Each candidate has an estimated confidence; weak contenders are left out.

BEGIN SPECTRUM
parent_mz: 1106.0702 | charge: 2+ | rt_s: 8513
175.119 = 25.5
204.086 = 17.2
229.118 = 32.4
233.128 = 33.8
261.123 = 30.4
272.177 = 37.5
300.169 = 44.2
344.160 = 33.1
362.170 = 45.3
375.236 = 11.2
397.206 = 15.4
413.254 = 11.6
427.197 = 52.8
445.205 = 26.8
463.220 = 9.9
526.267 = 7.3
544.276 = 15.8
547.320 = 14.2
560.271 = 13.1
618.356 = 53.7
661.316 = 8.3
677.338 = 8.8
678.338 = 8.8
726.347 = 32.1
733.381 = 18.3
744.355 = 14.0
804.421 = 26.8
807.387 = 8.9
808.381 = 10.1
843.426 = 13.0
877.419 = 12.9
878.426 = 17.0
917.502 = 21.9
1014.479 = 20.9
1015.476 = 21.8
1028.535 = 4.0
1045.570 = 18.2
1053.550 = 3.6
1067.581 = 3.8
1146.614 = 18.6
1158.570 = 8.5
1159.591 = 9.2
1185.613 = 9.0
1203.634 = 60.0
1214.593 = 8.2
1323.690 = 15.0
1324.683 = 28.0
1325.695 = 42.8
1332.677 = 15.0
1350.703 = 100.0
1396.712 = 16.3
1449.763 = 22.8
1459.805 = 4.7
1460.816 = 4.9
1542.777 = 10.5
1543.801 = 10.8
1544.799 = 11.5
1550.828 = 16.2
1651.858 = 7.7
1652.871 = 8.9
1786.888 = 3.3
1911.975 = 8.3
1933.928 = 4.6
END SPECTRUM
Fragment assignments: y1 at 175.119, y3 at 375.236, y5 at 547.320, y6 at 618.356, y7 at 733.381, y8 at 804.421, y9 at 917.502, y10 at 1045.570, y11 at 1146.614, y12 at 1203.634, y13 at 1350.703, y14 at 1449.763, y15 at 1550.828, y16 at 1651.858, y18 at 1911.975, b2 at 229.118, b4 at 397.206, b5 at 560.271, b6 at 661.316, y10-NH3 at 1028.535, y12-H2O at 1185.613, y13-H2O at 1332.677, b7-H2O at 744.355, b8-H2O at 843.426, internal-PY-CO at 233.128, internal-PY at 261.123, internal-PYT-H2O at 344.160, internal-PYT at 362.170, internal-PYTT at 463.220, y16 13C at 1652.871
Candidates, best first:
- [Formyl]-SLAPYTTVFGTQLADATATVR (prob. 0.65)
- S[Formyl]LAPYTTVFGTQLADATATVR (prob. 0.20)
The site of the modification is ambiguous.
Observed mass: 2210.126 Da

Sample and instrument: The sample comes from Salmo salar. Experimental condition: material: blood plasma. Protein cleavage by trypsin. The mass spectrometer was Q Exactive.